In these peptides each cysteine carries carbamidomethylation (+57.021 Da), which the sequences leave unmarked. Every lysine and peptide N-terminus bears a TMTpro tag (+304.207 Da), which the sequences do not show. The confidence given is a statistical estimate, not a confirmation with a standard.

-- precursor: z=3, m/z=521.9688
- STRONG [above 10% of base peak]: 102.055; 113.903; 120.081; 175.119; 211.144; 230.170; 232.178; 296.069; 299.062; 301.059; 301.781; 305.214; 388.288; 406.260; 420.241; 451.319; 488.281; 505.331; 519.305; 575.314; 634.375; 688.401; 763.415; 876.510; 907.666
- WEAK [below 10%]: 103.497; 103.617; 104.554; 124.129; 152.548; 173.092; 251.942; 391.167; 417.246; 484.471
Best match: TVEEIISALER, probability 99%
Molecular formula: C62[13C]7H119N15[15N]2O23; Calculated monoisotopic mass: 1562.8840 Da; Mass error: +0.3 ppm; Share of listed intensity explained: 53%; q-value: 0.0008; Observed mass: 1562.885 Da; Order not fixed by the main ion series: L9-E10
Peak annotations:
102.055 → E immonium
175.119 → y1
305.214 → whole tag
406.260 → b1
417.246 → y3
488.281 → y4
505.331 → b2
575.314 → y5
634.375 → b3
688.401 → y6
763.415 → b4
876.510 → b5

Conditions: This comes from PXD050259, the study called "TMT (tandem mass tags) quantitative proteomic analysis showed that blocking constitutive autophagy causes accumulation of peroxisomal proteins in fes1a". Organism of origin: Arabidopsis thaliana. The sample: material: seedlings; medium: MS solid medium. Proteins were cut into peptides with trypsin. Mass spectrometer: Q Exactive HF. Fragmentation method: HCD.